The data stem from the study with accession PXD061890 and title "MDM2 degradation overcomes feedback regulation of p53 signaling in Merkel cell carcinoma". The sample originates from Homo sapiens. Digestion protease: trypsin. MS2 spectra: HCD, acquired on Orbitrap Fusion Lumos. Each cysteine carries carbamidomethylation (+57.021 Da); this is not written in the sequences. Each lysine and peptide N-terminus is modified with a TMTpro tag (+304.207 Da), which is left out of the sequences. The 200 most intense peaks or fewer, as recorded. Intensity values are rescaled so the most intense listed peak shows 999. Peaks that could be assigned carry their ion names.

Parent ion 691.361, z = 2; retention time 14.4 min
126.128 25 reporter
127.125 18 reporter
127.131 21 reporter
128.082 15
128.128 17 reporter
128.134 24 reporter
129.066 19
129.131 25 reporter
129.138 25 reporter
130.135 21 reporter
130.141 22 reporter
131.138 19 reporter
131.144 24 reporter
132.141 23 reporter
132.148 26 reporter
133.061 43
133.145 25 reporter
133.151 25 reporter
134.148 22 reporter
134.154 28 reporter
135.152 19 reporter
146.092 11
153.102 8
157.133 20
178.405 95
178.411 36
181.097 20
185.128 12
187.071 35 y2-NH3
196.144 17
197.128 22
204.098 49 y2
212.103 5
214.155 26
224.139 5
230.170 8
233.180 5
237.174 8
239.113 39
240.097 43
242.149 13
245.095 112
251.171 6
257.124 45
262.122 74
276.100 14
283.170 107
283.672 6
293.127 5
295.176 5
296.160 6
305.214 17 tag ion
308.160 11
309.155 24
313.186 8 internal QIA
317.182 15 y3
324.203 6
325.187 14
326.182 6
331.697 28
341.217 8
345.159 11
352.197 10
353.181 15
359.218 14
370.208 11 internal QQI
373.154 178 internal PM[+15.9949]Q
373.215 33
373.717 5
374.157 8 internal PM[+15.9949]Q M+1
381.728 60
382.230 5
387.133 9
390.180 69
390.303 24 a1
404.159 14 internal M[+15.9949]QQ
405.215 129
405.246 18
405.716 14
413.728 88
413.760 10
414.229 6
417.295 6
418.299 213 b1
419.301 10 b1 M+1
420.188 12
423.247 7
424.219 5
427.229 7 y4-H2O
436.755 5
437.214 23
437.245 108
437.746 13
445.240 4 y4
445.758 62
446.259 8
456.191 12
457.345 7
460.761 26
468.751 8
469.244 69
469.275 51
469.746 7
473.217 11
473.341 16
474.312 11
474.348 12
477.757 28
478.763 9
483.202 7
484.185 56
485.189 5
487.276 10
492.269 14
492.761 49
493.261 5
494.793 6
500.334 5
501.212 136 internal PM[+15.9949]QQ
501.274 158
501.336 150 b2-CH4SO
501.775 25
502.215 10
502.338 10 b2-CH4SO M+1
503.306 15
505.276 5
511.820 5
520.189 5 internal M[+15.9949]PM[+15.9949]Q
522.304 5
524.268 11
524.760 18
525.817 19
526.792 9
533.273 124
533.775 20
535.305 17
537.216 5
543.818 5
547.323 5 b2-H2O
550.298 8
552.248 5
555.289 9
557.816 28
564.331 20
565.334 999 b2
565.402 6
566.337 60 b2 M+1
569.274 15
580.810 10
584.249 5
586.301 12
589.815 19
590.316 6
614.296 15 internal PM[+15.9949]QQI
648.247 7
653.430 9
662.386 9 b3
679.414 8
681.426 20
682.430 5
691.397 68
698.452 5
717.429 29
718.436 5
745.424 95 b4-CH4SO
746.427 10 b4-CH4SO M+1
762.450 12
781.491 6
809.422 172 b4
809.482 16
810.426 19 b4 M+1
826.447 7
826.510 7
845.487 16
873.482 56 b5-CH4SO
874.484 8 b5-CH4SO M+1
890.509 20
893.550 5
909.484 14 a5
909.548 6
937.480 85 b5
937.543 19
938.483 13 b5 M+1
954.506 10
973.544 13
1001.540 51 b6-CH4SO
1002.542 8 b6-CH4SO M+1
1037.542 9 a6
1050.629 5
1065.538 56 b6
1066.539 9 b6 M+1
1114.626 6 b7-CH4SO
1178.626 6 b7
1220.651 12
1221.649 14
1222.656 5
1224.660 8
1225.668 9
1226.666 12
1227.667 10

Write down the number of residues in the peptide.
9 residues in total.

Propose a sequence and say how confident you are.
LM[+15.9949]PM[+15.9949]QQIAN 99%

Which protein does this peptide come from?
Succinyl-CoA:3-ketoacid coenzyme A transferase 1, mitochondrial (OXCT1, P55809), residues 512 to 520.

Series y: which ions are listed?
y2, y3 and y4.

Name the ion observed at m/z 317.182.
The ion y3 accounts for m/z 317.182: the last 3 residues (IAN), charge 1+.

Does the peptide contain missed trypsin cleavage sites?
The peptide contains none.